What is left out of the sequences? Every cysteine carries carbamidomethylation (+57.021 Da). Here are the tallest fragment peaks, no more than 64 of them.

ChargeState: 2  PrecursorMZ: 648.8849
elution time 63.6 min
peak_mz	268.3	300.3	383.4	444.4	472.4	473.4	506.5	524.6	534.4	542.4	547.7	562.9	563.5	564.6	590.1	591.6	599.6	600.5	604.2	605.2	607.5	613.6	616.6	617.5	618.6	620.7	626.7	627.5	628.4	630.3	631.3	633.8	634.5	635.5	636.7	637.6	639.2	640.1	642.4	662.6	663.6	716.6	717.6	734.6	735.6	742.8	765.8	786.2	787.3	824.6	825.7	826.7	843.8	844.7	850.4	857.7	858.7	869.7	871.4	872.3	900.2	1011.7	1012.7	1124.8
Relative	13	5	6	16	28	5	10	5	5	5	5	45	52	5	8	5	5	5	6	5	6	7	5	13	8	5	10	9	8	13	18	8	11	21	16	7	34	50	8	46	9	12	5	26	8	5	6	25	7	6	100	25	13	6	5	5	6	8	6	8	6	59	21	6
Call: ATLWYVPLSLK[Label:13C(6)] 0.99
Mods: a heavy SILAC label on K11
Molecular formula: C58[13C]6H99N13O15
Calculated mass: 1295.7585 Da
Mass error: -2.5 ppm
Bonds covered: 6 of 10
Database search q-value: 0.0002
Species: Homo sapiens
Observed mass: 1295.755 Da
Residues the ladder does not order: P7-K11
Annotated peaks: 563.5 (y5); 662.6 (y6); 825.7 (y7); 1011.7 (y8); 506.5 (y8++); 1124.8 (y9); 562.9 (y9++); 613.6 (y10++); 472.4 (b4); 635.5 (b5); 734.6 (b6); 268.3 (b3-H2O); 617.5 (b5-H2O); 716.6 (b6-H2O); 444.4 (a4); 607.5 (a5); 640.1 (prec-H2O++); 473.4 (b4 isotope); 564.6 (y5 isotope); 663.6 (y6 isotope); 717.6 (b6-H2O isotope); 735.6 (b6 isotope); 826.7 (y7 isotope); 1012.7 (y8 isotope)

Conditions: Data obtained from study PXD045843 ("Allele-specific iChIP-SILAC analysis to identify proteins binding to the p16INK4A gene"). The sample was sourced from Homo sapiens. Recorded for this sample: strain: HCT116; material: cells; treatment: anti-FLAG immunoprecipitation (iChIP of p16INK4A locus). Proteolysis was carried out with trypsin. MS instrument: LTQ Orbitrap Velos | fragmentation: CID. Fragment tolerance: 0.5 m/z.